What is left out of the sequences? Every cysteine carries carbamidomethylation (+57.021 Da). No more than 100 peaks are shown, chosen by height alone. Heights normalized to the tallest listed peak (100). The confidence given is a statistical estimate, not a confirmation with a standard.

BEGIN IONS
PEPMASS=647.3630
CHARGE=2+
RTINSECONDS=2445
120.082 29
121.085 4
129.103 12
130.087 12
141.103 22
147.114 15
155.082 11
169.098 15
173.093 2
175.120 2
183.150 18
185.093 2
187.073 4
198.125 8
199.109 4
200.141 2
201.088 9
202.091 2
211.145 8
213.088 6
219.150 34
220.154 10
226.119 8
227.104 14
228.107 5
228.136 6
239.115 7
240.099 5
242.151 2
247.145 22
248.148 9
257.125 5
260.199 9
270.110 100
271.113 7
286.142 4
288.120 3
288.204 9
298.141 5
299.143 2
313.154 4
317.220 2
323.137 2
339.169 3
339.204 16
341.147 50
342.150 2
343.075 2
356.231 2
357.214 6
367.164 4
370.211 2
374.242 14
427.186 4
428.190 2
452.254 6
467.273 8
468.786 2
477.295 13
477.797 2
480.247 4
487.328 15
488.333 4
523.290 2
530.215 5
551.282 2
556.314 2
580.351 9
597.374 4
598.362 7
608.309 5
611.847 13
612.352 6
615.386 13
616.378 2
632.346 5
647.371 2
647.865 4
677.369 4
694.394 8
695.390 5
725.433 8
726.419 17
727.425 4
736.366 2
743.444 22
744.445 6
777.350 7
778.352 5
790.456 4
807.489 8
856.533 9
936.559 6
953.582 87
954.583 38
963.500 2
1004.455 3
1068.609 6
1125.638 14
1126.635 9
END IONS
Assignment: APGDPIQQLNLK
Est. probability: 0.99
Calculated mass: 1292.7089 Da; Precursor error: +2.0 ppm; Share of listed intensity explained: 71%; Bonds covered: 11 of 11; Protein match: Fermitin family homolog 3 (FERMT3, Q86UX7); Residues: 394-405; Residues whose order the peaks leave open: none
Peak annotations:
- 147.114: y1
- 260.199: y2
- 374.242: y3
- 487.328: y4
- 615.386: y5
- 743.444: y6
- 856.533: y7
- 953.582: y8
- 477.295: y8++
- 1068.609: y9
- 1125.638: y10
- 611.847: y11++
- 169.098: b2
- 226.119: b3
- 341.147: b4
- 551.282: b6
- 129.103: y1-H2O
- 130.087: y1-NH3
- 356.231: y3-H2O
- 357.214: y3-NH3
- 598.362: y5-NH3
- 726.419: y6-NH3
- 936.559: y8-NH3
- 468.786: y8-NH3++
- 323.137: b4-H2O
- 141.103: a2
- 198.125: a3
- 313.154: a4
- 523.290: a6
- 155.082: int PG
- 183.150: int PI-CO
- 185.093: int DP-CO
- 200.141: int LN-CO
- 211.145: int PI
- 213.088: int DP
- 228.136: int LN
- 242.151: int IQ
- 257.125: int QQ
- 270.110: int PGD
- 339.204: int PIQ
- 367.164: int PGDP
- 370.211: int IQQ
- 480.247: int PGDPI
- 580.351: int PIQQL
- 608.309: int PGDPIQ
- 694.394: int PIQQLN
- 271.113: int PGD M+1
- 342.150: b4 M+1
- 477.797: y8++ M+1
- 488.333: y4 M+1
- 612.352: y11++ M+1
- 727.425: y6-NH3 M+1
- 744.445: y6 M+1
- 954.583: y8 M+1
- 1126.635: y10 M+1

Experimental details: The specimen is from Homo sapiens. Fragmentation technique: HCD.